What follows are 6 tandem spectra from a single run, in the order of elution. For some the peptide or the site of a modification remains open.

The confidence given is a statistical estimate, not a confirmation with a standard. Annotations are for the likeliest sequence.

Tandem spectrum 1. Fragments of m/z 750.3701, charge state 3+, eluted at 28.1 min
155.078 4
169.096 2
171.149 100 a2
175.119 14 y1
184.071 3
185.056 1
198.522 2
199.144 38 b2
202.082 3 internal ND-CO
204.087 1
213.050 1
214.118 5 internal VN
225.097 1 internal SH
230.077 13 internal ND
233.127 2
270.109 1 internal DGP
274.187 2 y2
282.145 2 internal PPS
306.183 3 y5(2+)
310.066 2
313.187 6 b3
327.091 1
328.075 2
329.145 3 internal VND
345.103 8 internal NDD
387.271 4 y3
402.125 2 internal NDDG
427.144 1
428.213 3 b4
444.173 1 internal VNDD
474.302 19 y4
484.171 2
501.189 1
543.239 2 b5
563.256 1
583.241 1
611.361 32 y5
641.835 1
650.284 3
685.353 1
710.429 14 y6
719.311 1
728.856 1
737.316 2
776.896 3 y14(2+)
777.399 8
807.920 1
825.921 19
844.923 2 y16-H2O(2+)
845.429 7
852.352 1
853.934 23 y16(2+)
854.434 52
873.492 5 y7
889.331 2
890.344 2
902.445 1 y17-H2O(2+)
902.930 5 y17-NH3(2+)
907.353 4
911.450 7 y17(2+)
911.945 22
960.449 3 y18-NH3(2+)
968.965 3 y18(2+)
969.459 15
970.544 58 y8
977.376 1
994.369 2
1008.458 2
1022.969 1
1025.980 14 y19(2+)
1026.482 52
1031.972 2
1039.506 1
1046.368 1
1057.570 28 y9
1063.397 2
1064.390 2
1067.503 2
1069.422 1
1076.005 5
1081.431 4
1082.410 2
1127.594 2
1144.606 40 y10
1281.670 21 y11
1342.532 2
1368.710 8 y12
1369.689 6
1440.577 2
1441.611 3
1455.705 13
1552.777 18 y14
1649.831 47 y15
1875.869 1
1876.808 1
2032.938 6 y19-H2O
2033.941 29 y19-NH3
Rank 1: VVNDDGPPSSHSSPYVHSLVR [99%]
Precursor mass error: +0.5 ppm
Protein: Survival protein SurE-like phosphatase/nucleotidase domain-containing protein (SMACR_03377, A0A8S8ZWI1)
Residues: 5-25

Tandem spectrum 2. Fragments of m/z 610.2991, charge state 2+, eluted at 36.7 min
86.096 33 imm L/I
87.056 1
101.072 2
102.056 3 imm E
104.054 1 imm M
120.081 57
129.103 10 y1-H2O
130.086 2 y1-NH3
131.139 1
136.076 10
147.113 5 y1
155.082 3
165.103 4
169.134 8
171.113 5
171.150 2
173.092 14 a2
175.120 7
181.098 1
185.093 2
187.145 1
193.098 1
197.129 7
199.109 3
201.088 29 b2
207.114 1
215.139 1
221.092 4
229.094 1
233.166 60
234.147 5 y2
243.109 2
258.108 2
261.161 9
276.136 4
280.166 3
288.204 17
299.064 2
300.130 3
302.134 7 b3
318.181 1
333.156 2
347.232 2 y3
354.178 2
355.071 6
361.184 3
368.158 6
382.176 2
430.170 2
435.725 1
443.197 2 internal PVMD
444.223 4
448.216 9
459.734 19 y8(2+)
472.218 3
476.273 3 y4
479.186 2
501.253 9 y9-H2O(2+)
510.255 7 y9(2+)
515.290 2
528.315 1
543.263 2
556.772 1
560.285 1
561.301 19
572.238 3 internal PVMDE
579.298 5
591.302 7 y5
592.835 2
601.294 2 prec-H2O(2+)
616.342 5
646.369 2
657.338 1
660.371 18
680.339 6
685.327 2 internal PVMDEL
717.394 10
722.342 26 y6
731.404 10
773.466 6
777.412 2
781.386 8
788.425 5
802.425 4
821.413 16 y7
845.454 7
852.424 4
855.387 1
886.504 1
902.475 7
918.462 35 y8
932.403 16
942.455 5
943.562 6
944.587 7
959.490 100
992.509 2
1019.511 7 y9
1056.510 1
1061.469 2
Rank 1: AETPVMDELSK [99%]
Precursor mass error: +2.8 ppm

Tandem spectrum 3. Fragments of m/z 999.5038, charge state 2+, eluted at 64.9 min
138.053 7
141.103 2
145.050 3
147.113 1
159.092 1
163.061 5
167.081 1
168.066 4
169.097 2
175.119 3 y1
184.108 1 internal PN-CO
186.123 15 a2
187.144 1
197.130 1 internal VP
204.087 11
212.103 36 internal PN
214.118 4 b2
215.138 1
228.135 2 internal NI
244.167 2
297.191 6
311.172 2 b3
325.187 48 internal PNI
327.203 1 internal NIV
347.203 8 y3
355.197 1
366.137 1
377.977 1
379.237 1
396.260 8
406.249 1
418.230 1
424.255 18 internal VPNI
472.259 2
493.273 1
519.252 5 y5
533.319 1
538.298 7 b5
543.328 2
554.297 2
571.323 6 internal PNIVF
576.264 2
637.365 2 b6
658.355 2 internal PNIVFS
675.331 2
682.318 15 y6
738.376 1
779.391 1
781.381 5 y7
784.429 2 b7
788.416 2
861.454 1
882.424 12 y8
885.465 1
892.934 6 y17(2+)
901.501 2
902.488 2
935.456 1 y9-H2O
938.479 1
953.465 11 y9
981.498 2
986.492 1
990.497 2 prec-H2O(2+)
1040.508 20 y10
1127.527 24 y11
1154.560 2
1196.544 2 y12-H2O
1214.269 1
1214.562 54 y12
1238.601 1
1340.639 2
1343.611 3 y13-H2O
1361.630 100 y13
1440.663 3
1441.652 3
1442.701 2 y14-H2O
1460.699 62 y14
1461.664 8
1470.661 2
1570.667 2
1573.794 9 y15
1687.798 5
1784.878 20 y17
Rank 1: NVPNIVFSSSATVYGDATR [99%]
Precursor mass error: +3.8 ppm
Protein: UDP-glucose 4-epimerase (SMACR_01166, A0A8S8ZHJ5)
Residues: 119-137

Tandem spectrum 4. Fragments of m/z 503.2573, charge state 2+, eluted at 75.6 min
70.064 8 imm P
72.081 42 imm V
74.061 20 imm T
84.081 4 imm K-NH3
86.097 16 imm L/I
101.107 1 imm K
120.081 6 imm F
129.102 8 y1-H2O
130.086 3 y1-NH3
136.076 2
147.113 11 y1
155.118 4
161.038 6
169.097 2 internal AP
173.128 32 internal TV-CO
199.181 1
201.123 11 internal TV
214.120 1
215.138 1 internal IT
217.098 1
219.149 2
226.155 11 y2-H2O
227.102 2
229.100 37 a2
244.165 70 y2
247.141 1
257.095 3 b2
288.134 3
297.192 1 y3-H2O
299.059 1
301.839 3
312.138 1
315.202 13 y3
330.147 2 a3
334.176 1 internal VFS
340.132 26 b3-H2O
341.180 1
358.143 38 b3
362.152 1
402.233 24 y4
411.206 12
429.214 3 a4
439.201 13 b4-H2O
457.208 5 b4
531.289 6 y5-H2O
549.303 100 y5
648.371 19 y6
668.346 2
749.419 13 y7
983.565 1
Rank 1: C[Pyro-carbamidomethyl]ITVFSAPK [75%]

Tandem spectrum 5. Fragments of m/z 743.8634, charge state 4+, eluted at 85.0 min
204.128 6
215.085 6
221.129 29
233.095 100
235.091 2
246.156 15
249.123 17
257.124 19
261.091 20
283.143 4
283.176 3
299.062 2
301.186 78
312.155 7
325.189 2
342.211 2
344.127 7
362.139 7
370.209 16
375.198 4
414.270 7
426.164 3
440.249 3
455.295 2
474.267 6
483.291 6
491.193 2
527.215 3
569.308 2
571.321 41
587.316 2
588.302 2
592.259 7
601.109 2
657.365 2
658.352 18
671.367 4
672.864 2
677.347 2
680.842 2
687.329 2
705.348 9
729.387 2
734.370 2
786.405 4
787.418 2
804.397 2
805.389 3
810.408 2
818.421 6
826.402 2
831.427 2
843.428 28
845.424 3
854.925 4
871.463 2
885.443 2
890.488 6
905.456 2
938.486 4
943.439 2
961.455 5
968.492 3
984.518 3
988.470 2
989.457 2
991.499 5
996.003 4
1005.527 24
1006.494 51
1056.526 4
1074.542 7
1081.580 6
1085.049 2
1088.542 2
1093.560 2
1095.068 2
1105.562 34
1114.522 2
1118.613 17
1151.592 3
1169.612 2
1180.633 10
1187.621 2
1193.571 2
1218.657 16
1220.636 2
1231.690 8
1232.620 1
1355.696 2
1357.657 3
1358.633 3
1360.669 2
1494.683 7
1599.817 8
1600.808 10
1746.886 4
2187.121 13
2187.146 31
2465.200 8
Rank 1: unidentified

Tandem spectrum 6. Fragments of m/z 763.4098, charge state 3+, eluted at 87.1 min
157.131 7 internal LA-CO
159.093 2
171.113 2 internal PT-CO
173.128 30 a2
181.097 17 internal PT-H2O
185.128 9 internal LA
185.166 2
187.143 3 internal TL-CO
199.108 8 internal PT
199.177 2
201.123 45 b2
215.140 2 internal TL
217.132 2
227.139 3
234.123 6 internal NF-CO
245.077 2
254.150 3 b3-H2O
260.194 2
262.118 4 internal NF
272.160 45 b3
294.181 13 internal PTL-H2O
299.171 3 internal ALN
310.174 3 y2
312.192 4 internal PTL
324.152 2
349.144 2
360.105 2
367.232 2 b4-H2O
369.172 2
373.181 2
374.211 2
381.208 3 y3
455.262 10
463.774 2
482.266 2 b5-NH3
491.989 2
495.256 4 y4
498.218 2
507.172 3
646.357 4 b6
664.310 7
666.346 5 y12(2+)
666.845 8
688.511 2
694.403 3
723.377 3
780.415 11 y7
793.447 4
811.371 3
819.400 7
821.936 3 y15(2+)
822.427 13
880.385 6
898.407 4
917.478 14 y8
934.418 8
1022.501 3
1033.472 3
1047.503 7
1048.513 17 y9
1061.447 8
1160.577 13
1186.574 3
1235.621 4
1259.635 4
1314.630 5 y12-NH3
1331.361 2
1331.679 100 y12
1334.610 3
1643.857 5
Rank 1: SLALNFPTLPSVMHSVVNAYK [99%]
Precursor mass error: +1.8 ppm
Protein: 60S acidic ribosomal protein P0 (SMACR_00356, A0A8S8ZQ76)
Residues: 224-244

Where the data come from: The biological source of the sample is Sordaria macrospora. Experimental condition: strain: R19027 (wild type); genotype: wild type; genome: PRJNA391581; material: mycelium; time: 7 days; medium: BMM liquid medium; method: trypsin digestion, pH 8. enzyme=trypsin.